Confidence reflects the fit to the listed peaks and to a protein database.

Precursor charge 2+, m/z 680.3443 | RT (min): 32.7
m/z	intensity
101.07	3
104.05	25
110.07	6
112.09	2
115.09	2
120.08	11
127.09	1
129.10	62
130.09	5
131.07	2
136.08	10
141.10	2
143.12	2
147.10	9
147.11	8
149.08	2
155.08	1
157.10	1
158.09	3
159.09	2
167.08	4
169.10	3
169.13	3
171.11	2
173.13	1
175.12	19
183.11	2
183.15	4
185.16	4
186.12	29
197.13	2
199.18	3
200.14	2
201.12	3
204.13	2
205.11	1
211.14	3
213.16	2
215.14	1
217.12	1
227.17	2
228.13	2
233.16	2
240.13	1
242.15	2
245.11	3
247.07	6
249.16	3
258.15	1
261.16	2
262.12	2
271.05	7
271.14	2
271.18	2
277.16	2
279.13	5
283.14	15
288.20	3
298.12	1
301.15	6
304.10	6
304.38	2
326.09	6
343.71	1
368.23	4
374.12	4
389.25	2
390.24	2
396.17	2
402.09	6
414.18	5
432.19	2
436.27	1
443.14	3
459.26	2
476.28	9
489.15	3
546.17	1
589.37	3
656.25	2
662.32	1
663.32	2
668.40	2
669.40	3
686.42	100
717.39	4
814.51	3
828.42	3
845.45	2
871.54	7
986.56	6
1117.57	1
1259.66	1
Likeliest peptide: (pyro)-QMMDGKPISTLR
Reliability: confident
Lower-ranked matches: n/a
Theoretical neutral mass: 1358.6686 Da
Share of listed intensity explained: 42%
Backbone bonds with an ion: 8 of 11
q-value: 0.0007
Stretches of unproven order: Q1-M3, P7-I8
Assignments: {"imm(Q)": 101.07, "imm(M)": 104.05, "imm(R-NH3)": 112.09, "y1-NH3": 158.09, "y1": 175.12, "y2-NH3": 271.18, "y2": 288.20, "internal DGK": 301.15, "internal MDG": 304.10, "y6++": 343.71, "b3": 374.12, "y3": 389.25, "internal MDGK": 432.19, "y8++": 436.27, "y4-NH3": 459.26, "y4": 476.28, "b4": 489.15, "b5": 546.17, "b6-H2O": 656.25, "y6-H2O": 668.40, "y6-NH3": 669.40, "y6": 686.42, "y7": 814.51, "y8": 871.54, "y9": 986.56}

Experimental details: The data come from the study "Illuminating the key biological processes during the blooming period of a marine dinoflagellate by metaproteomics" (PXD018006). The sample was taken from Prorocentrum donghaiense. Sample conditions: material: cells (field phytoplankton); setting: coastal sea, dinoflagellate bloom area; extract: tryptic peptides, high-pH reversed-phase fraction. Peptides were generated by digestion with trypsin. Fragmentation was carried out by HCD, with Q Exactive HF as the instrument.